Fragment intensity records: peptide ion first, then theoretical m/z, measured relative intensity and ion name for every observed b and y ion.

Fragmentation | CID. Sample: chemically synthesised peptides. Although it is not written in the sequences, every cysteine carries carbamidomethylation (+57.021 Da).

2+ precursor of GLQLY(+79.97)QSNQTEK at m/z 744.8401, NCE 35
276.1554, 0.06 <y2>; 299.1714, 0.28 <b3>; 377.2031, 0.28 <y3>; 412.2554, 0.15 <b4>; 505.2617, 0.16 <y4>;
539.2161, 0.02 <y8 2+>; 595.7581, 0.10 <y9 2+>; 619.3046, 0.33 <y5>; 655.2851, 0.56 <b5>; 659.7874, 0.90 <y10 2+>;
706.3366, 0.54 <y6>; 716.3294, 0.02 <y11 2+>; 783.3437, 0.28 <b6>; 834.3952, 0.87 <y7>; 870.3757, 0.18 <b7>;
984.4186, 0.11 <b8>; 1077.4248, 1.00 <y8>; 1112.4772, 0.27 <b9>; 1190.5089, 0.73 <y9>; 1213.5249, 0.11 <b10>;
1342.5675, 0.22 <b11>

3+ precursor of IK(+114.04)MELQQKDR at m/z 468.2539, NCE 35
175.1190, 0.11 <y1>; 244.1385, 0.02 <b3 2+>; 273.6534, 0.01 <y4 2+>; 290.1459, 0.04 <y2>; 308.6598, 0.02 <b4 2+>;
337.6826, 0.01 <y5 2+>; 356.2292, 0.11 <b2>; 365.2018, 0.03 <b5 2+>; 394.2247, 0.39 <y6 2+>; 418.2408, 0.10 <y3>;
429.2311, 0.04 <b6 2+>; 458.7460, 0.07 <y7 2+>; 487.2697, 0.03 <b3>; 493.2604, 0.01 <b7 2+>; 524.2662, 1.00 <y8 2+>;
546.2994, 0.20 <y4>; 557.3079, 0.02 <b8 2+>; 614.8214, 0.14 <b9 2+>; 616.3123, 0.18 <b4>; 645.3351, 0.67 <y9 2+>;
674.3580, 0.05 <y5>; 729.3964, 0.06 <b5>; 787.4421, 0.03 <y6>; 857.4550, 0.02 <b6>

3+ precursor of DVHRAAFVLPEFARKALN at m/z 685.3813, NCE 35
215.1026, 0.02 <b2>; 246.1448, 0.02 <y2>; 290.1535, 0.04 <b5 2+>; 301.1927, 0.02 <y5 2+>; 317.1819, 0.02 <y3>;
325.6721, 0.16 <b6 2+>; 352.1616, 0.03 <b3>; 399.2063, 0.54 <b7 2+>; 410.2454, 0.10 <y7 2+>; 445.2769, 0.05 <y4>;
448.7405, 0.92 <b8 2+>; 474.7667, 0.04 <y8 2+>; 505.2825, 0.41 <b9 2+>; 508.2627, 0.12 <b4>; 523.2931, 0.69 <y9 2+>;
553.8089, 0.08 <b10 2+>; 579.8351, 0.25 <y10 2+>; 601.3780, 0.11 <y5>; 618.3302, 0.39 <b11 2+>; 650.3369, 0.23 <b6>;
672.4152, 0.16 <y6>; 691.8644, 0.02 <b12 2+>; 702.9036, 0.02 <y12 2+>; 727.3830, 0.05 <b13 2+>; 738.4221, 0.01 <y13 2+>;
773.9407, 0.06 <y14 2+>; 797.4053, 0.39 <b7>; 805.4335, 0.11 <b14 2+>; 819.4835, 0.18 <y7>; 851.9912, 0.05 <y15 2+>;
869.4810, 0.24 <b15 2+>; 896.4737, 0.83 <b8>; 904.9996, 0.38 <b16 2+>; 920.5207, 0.04 <y16 2+>; 948.5261, 0.14 <y8>;
961.5416, 0.23 <b17 2+>; 970.0549, 0.03 <y17 2+>; 1009.5578, 0.98 <b9>; 1045.5789, 1.00 <y9>; 1106.6106, 0.01 <b10>;
1158.6630, 0.06 <y10>; 1235.6531, 0.04 <b11>

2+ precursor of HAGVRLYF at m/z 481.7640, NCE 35
166.0863, 0.54 <y1>; 209.1033, 0.49 <b2>; 261.1508, 0.03 <b5 2+>; 266.1248, 0.02 <b3>; 317.6928, 0.06 <b6 2+>;
329.1496, 0.04 <y2>; 365.1932, 0.05 <b4>; 399.2245, 0.67 <b7 2+>; 413.2345, 0.01 <y7 2+>; 442.2336, 0.02 <y3>;
521.2943, 0.04 <b5>; 598.3348, 0.12 <y4>; 634.3784, 0.03 <b6>; 697.4032, 0.06 <y5>; 754.4246, 1.00 <y6>;
797.4417, 0.09 <b7>; 825.4617, 0.52 <y7>

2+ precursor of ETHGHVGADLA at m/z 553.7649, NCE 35
203.1390, 0.05 <y2>; 318.1660, 0.01 <y3>; 368.1565, 0.02 <b3>; 389.2031, 0.01 <y4>; 395.1855, 0.02 <b8 2+>;
425.1779, 0.02 <b4>; 438.7198, 0.27 <y9 2+>; 446.2245, 0.05 <y5>; 452.6990, 0.36 <b9 2+>; 489.2436, 0.11 <y10 2+>;
509.2411, 0.86 <b10 2+>; 545.2930, 1.00 <y6>; 562.2368, 0.02 <b5>; 661.3052, 0.08 <b6>; 682.3519, 0.01 <y7>;
718.3267, 0.02 <b7>; 739.3734, 0.08 <y8>; 789.3638, 0.06 <b8>; 876.4323, 0.03 <y9>; 904.3907, 0.10 <b9>

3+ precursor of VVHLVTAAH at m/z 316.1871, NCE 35
156.0768, 0.20 <y1>; 168.6051, 0.06 <b3 2+>; 199.1441, 0.06 <b2>; 200.1030, 0.10 <y4 2+>; 227.1139, 0.05 <y2>;
249.6372, 0.12 <y5 2+>; 274.6814, 0.20 <b5 2+>; 298.1510, 0.54 <y3>; 306.1792, 0.88 <y6 2+>; 325.2052, 0.04 <b6 2+>;
336.2030, 0.07 <b3>; 360.7238, 0.06 <b7 2+>; 374.7086, 0.21 <y7 2+>; 396.2423, 0.03 <b8 2+>; 399.1987, 0.52 <y4>;
424.2429, 1.00 <y8 2+>; 449.2871, 0.10 <b4>; 498.2671, 0.07 <y5>; 548.3555, 0.07 <b5>; 611.3511, 0.01 <y6>

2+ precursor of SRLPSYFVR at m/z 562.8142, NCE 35
175.1190, 0.20 <y1>; 227.6423, 0.42 <b4 2+>; 244.1404, 0.28 <b2>; 274.1874, 0.03 <y2>; 357.2245, 0.10 <b3>;
384.7056, 0.14 <y6 2+>; 421.2558, 0.06 <y3>; 426.2242, 0.07 <b7 2+>; 441.2476, 0.04 <y7 2+>; 454.2773, 0.02 <b4>;
475.7584, 0.02 <b8 2+>; 519.2982, 0.07 <y8 2+>; 541.3093, 0.13 <b5>; 584.3191, 0.07 <y4>; 671.3511, 0.42 <y5>;
704.3726, 0.21 <b6>; 768.4039, 1.00 <y6>; 851.4410, 0.37 <b7>; 881.4880, 0.59 <y7>; 950.5094, 0.38 <b8>

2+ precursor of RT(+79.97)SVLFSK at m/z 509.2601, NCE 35
147.1128, 0.08 <y1>; 234.1448, 0.81 <y2>; 262.6151, 0.01 <b4 2+>; 319.1571, 0.01 <b5 2+>; 338.1224, 0.71 <b2>;
381.2133, 0.81 <y3>; 392.6913, 0.04 <b6 2+>; 425.1544, 0.04 <b3>; 431.2095, 0.07 <y7 2+>; 436.2073, 0.05 <b7 2+>;
494.2973, 0.66 <y4>; 524.2228, 0.31 <b4>; 593.3657, 0.10 <y5>; 637.3069, 0.84 <b5>; 680.3978, 0.72 <y6>;
784.3753, 1.00 <b6>; 861.4117, 0.07 <y7>; 871.4073, 0.19 <b7>

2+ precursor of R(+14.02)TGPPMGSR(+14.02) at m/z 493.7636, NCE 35
189.1346, 0.39 <y1>; 213.6266, 0.08 <b4 2+>; 262.1530, 0.03 <b5 2+>; 272.1717, 0.09 <b2>; 276.1666, 0.02 <y2>;
281.1443, 0.04 <y5 2+>; 327.6732, 0.03 <b6 2+>; 329.1932, 0.51 <b3>; 333.1881, 0.06 <y3>; 356.1840, 0.08 <b7 2+>;
358.1814, 0.01 <y7 2+>; 399.7000, 0.08 <b8 2+>; 408.7053, 0.07 <y8 2+>; 426.2459, 0.12 <b4>; 464.2286, 0.06 <y4>;
523.2987, 0.03 <b5>; 561.2814, 0.19 <y5>; 654.3392, 0.48 <b6>; 658.3341, 0.29 <y6>; 711.3607, 0.31 <b7>;
715.3556, 0.70 <y7>; 798.3927, 1.00 <b8>; 816.4033, 0.87 <y8>

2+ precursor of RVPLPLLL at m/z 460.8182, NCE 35
245.1860, 0.08 <y2>; 282.1868, 0.01 <b5 2+>; 338.7289, 0.07 <b6 2+>; 395.2709, 1.00 <b7 2+>; 455.3228, 0.03 <y4>;
466.3136, 0.05 <b4>; 665.4596, 0.01 <y6>; 676.4504, 0.24 <b6>; 789.5345, 0.09 <b7>

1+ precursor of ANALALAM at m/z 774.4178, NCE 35
370.2085, 0.07 <b4>; 405.2166, 0.05 <y4>; 441.2456, 0.22 <b5>; 518.3007, 0.05 <y5>; 554.3297, 0.78 <b6>;
589.3378, 0.05 <y6>; 625.3668, 1.00 <b7>